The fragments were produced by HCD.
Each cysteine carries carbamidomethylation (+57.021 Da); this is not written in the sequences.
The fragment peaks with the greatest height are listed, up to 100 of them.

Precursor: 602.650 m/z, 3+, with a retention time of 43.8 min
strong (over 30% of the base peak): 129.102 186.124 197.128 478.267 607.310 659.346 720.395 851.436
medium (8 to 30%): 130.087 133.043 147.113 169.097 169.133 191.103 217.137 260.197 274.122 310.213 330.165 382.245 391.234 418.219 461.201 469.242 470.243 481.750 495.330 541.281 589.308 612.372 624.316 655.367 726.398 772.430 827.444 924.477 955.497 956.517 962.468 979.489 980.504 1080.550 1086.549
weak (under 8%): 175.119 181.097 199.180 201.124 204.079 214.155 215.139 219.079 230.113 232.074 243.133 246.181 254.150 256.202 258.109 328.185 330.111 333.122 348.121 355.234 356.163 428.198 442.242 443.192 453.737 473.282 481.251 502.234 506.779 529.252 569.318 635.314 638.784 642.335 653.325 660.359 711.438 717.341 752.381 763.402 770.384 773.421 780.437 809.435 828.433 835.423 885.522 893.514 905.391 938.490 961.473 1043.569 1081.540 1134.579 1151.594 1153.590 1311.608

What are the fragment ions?
ion	m/z
y1 +K	147.113
y2 +I	260.197
y3 +M	391.234
y4 +S	478.267
y5 +E	607.310
y6 +L	720.395
y7 +M	851.436
y8 +Q	979.489
y9 +T	1080.550
y10 +A	1151.594
y11 +C	1311.608
b2 +GK	186.124
b4 +PV	382.245
b5 +I	495.330
b6 +C	655.367
b6^2+	328.185
b7 +A	726.398
b8 +T	827.444
b9 +Q	955.497
b10 +M	1086.549
y1-H2O	129.102
y1-NH3	130.087
y5-H2O	589.308
y8-H2O	961.473
y8-NH3	962.468
y8-H2O^2+	481.251
b2-NH3	169.097
b8-H2O	809.435
b9-NH3	938.490
b9-H2O^2+	469.242
internal-PV-CO	169.133
internal-PV	197.128
internal-CA-CO	204.079
internal-LE-CO	215.139
internal-SM	219.079
internal-TQ	230.113
internal-CA	232.074
internal-LE	243.133
internal-IC	274.122
internal-PVI	310.213
internal-ESM-H2O	330.111
internal-LES	330.165
internal-CAT	333.122
internal-ESM	348.121
internal-PVIC	470.243
internal-QMLE	502.234
internal-PVICA	541.281
C(cam) immonium	133.043

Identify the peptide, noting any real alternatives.
GKPVICATQMLESMIK
Confidence: 99%

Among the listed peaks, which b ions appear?
b2, b4, b5, b6, b7, b8, b9 and b10.